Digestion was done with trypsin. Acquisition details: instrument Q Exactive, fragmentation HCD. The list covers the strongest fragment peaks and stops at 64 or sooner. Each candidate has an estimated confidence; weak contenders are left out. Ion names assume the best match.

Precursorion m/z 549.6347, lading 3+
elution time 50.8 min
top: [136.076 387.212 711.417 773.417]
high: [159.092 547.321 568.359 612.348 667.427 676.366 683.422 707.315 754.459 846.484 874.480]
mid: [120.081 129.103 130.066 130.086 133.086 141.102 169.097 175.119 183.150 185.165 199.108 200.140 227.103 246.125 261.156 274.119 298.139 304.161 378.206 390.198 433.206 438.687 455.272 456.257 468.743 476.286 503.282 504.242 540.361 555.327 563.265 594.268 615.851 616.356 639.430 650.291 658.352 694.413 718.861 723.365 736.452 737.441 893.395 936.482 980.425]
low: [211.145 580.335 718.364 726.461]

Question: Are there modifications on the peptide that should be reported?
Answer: No modifications to list.

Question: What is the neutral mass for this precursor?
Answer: 1645.882 Da, obtained as 3 × (m/z − 1.00728).

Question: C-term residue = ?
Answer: Arginine, written R.

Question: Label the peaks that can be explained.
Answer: y7 773.417; b7 711.417; imm. Y 136.076; y7^2+ 387.212; b6 612.348; b8 874.480; y5 547.321; a7 683.422; a8 846.484; y6 676.366; y8 936.482; internal PE 227.103; y4 476.286; internal PE-CO 199.108; y8^2+ 468.743; b4 456.257; y7-H2O^2+ 378.206; y1 175.119; y6-H2O 658.352; b5 555.327; internal PEA 298.139

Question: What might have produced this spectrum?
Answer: RGELVGVYPEATISR
How sure: firm

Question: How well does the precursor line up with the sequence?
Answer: The calculated m/z comes out at 549.6335, for an error of +2.1 ppm.

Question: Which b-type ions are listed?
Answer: b4, b5, b6, b7 and b8.